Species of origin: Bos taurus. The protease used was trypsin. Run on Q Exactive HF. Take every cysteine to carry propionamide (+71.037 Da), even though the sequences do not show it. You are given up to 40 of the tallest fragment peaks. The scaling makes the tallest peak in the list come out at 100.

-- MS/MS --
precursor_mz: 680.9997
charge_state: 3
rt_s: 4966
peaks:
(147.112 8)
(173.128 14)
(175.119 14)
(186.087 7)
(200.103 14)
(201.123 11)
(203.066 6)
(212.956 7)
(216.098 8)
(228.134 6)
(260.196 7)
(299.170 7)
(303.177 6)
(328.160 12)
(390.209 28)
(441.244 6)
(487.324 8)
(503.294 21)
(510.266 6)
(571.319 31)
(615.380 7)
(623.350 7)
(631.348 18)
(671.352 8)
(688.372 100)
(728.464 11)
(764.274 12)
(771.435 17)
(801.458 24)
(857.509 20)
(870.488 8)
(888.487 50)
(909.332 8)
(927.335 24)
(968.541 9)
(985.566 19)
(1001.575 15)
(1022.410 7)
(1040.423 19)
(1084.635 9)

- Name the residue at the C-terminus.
  Residue: arginine (R).

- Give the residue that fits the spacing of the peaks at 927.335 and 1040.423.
  Measured gap 113.088 versus residue mass 113.084: a match to leucine or isoleucine (L/I).

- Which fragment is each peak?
  173.128 internal LS-CO, 175.119 y1, 186.087 internal GQ, 201.123 internal LS, 203.066 b2, 216.098 internal SQ, 299.170 internal LGQ, 303.177 y2, 390.209 y3, 503.294 y4, 631.348 y5, 671.352 y6-NH3, 688.372 y6, 764.274 b7, 801.458 y7, 888.487 y8, 909.332 b8-H2O, 927.335 b8, 1001.575 y9, 1022.410 b9-H2O, 1040.423 b9

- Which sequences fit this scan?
  SDADM[Oxidation]LDYLLSLGQISQR [0.99]

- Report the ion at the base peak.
  m/z 688.372 is due to y6, that is, the last 6 residues (GQISQR), charge 1+.

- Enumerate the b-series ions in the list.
  b2, b7, b8 and b9.